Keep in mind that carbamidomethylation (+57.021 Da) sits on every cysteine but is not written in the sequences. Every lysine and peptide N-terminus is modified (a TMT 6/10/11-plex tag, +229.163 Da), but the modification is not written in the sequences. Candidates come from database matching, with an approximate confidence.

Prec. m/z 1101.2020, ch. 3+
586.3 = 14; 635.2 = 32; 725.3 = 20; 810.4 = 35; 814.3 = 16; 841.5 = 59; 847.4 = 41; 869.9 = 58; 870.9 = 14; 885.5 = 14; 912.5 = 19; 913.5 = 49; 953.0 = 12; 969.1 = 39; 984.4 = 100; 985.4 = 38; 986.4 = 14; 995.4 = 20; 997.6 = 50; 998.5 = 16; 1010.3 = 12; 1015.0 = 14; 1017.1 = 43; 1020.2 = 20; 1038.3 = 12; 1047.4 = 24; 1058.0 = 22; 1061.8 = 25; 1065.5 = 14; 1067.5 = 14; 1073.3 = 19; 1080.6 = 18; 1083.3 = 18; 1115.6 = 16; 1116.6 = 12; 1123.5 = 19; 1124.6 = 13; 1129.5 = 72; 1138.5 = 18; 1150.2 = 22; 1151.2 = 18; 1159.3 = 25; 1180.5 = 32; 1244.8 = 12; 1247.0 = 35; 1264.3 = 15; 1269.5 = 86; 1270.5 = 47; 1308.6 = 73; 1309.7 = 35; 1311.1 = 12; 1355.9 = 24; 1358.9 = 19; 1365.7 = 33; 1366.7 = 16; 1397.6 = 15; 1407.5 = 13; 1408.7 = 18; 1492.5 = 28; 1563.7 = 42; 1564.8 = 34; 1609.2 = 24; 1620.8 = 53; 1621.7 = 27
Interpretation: GPQGLQGQQGGAGPTGP(ox)P(ox)GEP(ox)GDP(ox)GPMGPIGSR
Assignment confidence: 0.35
Other contenders: none of these, probability 0.65
Measured neutral mass: 3300.584 Da
Assignments:
y6+ 586.3
y8+ 814.3
y10+ 984.4
y13+ 1269.5
y13++ 635.2
y17++ 841.5
y18++ 869.9
y20++ 969.1
y21++ 997.6
y23++ 1061.8
y27++ 1247.0
b6+ 810.4
b8+ 995.4
b9+ 1123.5
b10+ 1180.5
b12+ 1308.6
b13+ 1365.7
b15+ 1563.7
b16+ 1620.8
b20++ 1017.1
b25++ 1244.8
b30++ 1492.5
y12-H2O+ 1138.5
y10+ 13C 985.4
b9+ 13C 1124.6
y13+ 13C 1270.5
b12+ 13C 1309.7
b13+ 13C 1366.7
b15+ 13C 1564.8
b16+ 13C 1621.7

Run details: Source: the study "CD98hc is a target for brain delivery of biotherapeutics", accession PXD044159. Taxon: Homo sapiens. Protein cleavage by trypsin. Mass spectrometer Orbitrap Fusion, fragmentation CID. Fragment masses are of low resolution, good to about 0.5 m/z.